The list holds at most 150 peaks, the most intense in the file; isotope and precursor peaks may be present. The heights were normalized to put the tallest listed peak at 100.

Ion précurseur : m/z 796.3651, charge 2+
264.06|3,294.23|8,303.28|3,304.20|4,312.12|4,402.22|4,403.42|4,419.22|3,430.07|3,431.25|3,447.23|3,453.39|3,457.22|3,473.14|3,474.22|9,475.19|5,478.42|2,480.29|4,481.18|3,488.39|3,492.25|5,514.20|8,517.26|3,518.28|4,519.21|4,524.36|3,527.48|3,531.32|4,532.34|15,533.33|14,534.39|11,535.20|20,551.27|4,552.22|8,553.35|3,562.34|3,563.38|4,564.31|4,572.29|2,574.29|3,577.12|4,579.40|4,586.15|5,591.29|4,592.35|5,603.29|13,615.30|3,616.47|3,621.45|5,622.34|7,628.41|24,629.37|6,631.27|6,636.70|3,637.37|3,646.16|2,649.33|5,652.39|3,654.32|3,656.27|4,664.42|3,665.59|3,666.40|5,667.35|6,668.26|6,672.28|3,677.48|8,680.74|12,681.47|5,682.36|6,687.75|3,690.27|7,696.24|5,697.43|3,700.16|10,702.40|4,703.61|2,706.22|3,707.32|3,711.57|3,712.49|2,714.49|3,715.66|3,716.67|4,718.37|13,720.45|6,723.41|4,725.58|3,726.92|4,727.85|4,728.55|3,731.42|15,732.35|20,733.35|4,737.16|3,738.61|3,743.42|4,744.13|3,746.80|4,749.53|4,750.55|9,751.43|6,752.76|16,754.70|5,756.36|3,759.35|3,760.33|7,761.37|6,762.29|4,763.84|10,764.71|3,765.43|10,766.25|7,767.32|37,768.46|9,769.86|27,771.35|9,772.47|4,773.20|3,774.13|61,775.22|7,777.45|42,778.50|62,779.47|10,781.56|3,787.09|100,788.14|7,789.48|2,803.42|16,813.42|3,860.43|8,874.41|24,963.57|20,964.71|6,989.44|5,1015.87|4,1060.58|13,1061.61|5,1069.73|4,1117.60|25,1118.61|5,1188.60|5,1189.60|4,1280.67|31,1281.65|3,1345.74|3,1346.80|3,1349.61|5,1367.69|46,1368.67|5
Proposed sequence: SHSYGWAAEEAVER, probability 99%
Modifications: none
Calculated mass: 1590.7063 Da
Precursor error: +5.9 ppm
Explained intensity: 32%
Bonds covered: 10 of 13
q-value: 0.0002
From protein: Cysteine desulfurase IscS (iscS, A0A1E7YX73)
Protein positions: 57-70
Species: Acidithiobacillus caldus
Measured neutral mass: 1590.716 Da
Marked peaks:
- b3-H2O+, 294.23
- y2+, 304.20
- b3+, 312.12
- a4+, 447.23
- y4+, 474.22
- b5-H2O+, 514.20
- b5+, 532.34
- y5+, 603.29
- b6+, 718.37
- y6+, 732.35
- y6+ isotope, 733.35
- b7-H2O+, 771.35
- b7-H2O+ isotope, 772.47
- prec-H2O++, 787.09
- b7+, 789.48
- y7+, 803.42
- b8+, 860.43
- y8+, 874.41
- b9+, 989.44
- y9+, 1060.58
- y9+ isotope, 1061.61
- y10+, 1117.60
- y11+, 1280.67
- y11+ isotope, 1281.65
- y12+, 1367.69
- y12+ isotope, 1368.67

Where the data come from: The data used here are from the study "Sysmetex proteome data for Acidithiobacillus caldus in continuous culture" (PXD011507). Source organism: Acidithiobacillus caldus. Acetone-precipitated proteins dissolved in urea/thiourea, reduced with DTT, alkylated with iodoacetamide, digested with LysC then trypsin, desalted on STAGE tips; nano-LC with a 180 min gradient, Orbitrap MS/MS, positive mode, data-dependent acquisition. Recorded for this sample: strain: DSM 8584; genome: GCF_000175575.2; setting: axenic continuous culture, 38 °C; medium: Mackintosh basal salt medium with 5 mM potassium tetrathionate, pH 2.0. Proteins were cut into peptides with trypsin. Precursors were fragmented using CID; instrument: LTQ Orbitrap Elite. Low-resolution MS/MS; allow 0.5 m/z on fragment masses.